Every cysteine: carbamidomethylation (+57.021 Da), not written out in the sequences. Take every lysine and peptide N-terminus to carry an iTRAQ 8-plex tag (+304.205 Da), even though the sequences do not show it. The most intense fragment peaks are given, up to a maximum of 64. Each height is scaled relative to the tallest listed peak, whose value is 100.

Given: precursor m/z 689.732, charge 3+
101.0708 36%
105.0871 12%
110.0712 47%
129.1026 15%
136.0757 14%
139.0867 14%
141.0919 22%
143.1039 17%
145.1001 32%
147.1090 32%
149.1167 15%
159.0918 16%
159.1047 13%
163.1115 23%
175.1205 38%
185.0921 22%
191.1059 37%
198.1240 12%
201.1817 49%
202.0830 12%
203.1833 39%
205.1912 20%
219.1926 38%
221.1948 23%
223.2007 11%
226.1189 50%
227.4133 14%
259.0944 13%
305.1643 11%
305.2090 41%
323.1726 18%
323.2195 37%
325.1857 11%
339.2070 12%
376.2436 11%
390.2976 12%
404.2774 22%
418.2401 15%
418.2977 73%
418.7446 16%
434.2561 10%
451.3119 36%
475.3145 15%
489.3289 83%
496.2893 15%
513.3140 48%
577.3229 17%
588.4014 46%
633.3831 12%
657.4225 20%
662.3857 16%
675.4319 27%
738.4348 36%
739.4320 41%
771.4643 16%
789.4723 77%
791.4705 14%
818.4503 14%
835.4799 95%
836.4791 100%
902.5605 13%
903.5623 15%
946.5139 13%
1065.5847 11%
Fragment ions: 175.1205 y1 | 513.3140 y5 | 738.4348 y7 | 835.4799 y8 | 418.2401 y8++ | 418.2977 b1 | 489.3289 b2 | 588.4014 b3 | 675.4319 b4 | 789.4723 b5 | 902.5605 b6 | 496.2893 y5-NH3 | 818.4503 y8-NH3 | 946.5139 y9-NH3 | 657.4225 b4-H2O | 771.4643 b5-H2O | 390.2976 a1 | 226.1189 int PGA | 323.1726 int QPP | 101.0708 immonium Q | 418.7446 y8++ isotope | 836.4791 y8 isotope | 903.5623 b6 isotope
Putative peptide: IAVSNITTQPPQPGAIR
Conf.: secure
Formula: C84[13C]7H155N26[15N]O27 | Theoretical neutral mass: 2066.1791 Da | Matched intensity: 50% | Bond coverage: 10 of 16 | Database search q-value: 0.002 | Neutral mass: 2066.174 Da

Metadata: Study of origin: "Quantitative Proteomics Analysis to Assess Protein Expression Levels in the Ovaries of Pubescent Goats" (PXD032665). This one is from Capra hircus. Recorded for this sample: strain: Anhui white goat; material: ovary; itraq mix: prepubertal and pubertal ovaries. The peptides result from digestion with trypsin. The instrument in this experiment was Q Exactive HF.